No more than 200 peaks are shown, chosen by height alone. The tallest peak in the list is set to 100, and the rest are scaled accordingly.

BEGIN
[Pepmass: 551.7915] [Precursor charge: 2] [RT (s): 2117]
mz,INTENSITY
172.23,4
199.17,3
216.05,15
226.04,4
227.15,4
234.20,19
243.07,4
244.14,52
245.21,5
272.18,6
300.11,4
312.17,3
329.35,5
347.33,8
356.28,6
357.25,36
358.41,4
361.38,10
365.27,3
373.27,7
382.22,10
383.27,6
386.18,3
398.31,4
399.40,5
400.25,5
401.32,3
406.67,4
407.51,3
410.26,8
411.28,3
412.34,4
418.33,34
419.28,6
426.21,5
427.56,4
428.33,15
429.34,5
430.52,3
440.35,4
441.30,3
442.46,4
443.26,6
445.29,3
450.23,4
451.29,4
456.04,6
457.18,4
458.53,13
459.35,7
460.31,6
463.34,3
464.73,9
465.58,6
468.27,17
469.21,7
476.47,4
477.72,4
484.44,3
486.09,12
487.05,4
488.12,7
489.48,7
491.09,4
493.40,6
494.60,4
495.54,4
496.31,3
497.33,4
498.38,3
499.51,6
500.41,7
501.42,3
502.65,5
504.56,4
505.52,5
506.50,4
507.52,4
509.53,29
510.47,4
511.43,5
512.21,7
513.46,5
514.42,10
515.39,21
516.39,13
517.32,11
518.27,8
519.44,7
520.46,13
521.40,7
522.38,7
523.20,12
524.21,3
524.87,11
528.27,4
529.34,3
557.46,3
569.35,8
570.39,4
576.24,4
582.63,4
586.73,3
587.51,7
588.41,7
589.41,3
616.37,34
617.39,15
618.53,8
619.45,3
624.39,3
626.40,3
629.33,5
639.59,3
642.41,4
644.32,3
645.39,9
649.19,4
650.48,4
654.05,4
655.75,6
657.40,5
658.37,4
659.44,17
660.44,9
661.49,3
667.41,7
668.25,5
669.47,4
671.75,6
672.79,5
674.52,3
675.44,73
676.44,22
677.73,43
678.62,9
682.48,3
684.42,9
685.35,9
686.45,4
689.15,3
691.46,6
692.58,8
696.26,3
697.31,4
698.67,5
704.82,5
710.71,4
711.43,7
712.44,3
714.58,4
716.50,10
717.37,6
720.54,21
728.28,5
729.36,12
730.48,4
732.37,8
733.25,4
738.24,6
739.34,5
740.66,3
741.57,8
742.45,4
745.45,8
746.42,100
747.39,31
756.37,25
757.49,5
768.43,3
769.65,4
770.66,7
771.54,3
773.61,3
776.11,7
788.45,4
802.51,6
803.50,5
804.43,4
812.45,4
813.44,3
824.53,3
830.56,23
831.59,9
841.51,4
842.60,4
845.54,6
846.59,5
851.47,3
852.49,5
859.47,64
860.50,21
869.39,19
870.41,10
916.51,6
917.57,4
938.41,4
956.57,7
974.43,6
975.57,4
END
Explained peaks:
216.05: a2
234.20: y2
244.14: b2
347.33: y3
357.25: b3
358.41: b3 M+1
410.26: b4-H2O
418.33: y4
419.28: y4 M+1
428.33: b4
429.34: b4 M+1
675.44: y6
676.44: y6 M+1
746.42: y7
747.39: y7 M+1
756.37: b7
757.49: b7 M+1
851.47: b8-H2O
852.49: b8-NH3
859.47: y8
860.50: y8 M+1
869.39: b8
870.41: b8 M+1
Match: [Carbamidomethyl]-ADLAEQAISK - tentative; AD[Carbamidomethyl]LAEQAISK - tentative

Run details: Sample: Drosophila melanogaster. Conditions of this sample: material: brain (adult neurons); genotype: elavGS-driven polyPR (90-100 repeats) with GSTAP tag; treatment: bait: polyPR; extract: tandem affinity purification (GSTAP). The protein sample was treated with trypsin for digestion. The spectra come from LTQ Orbitrap Velos, and fragmentation was by CID. The fragment scans are low resolution (about ±0.5 m/z).